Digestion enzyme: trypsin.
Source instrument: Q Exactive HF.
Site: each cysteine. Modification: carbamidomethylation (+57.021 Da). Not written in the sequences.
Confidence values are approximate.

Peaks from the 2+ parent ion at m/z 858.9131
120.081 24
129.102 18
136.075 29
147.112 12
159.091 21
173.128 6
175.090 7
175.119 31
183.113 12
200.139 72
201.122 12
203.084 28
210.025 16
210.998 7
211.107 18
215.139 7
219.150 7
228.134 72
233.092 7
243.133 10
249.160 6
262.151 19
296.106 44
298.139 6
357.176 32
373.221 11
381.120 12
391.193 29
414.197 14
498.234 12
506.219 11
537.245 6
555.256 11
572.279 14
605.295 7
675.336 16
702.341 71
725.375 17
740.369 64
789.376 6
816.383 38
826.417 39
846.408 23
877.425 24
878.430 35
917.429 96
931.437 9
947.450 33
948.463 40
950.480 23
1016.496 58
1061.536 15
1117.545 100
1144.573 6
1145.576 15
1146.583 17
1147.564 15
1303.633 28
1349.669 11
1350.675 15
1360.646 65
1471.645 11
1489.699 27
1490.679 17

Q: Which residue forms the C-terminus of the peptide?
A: It is arginine (R).

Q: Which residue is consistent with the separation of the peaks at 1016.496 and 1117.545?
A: The gap comes to 101.049. The residue that fits is threonine (T), residue mass 101.048.

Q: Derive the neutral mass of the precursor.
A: Computed: 1715.812 Da. Method: (m/z − 1.00728) × 2.

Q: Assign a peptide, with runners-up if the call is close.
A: NLEGWTVTNPVDESR (prob. 0.99)

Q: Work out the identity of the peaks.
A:
- 1117.545: y10
- 917.429: y8
- 200.139: a2
- 228.134: b2
- 702.341: y6
- 1360.646: y12
- 1016.496: y9
- 816.383: y7
- 357.176: b3
- 175.119: y1
- 391.193: y3
- 1303.633: y11
- 1489.699: y13
- 159.091: W immonium
- 262.151: y2
- 211.107: b2-NH3
- 414.197: b4
- 183.113: int TV-H2O
- 201.122: int TV
- 506.219: y4
- 243.133: int LE
- 215.139: int LE-CO
- 173.128: int TV-CO

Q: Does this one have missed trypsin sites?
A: Count: 0.

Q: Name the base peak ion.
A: m/z: 1117.545 | Ion: y10 | Description: the last 10 residues (TVTNPVDESR), charge 1+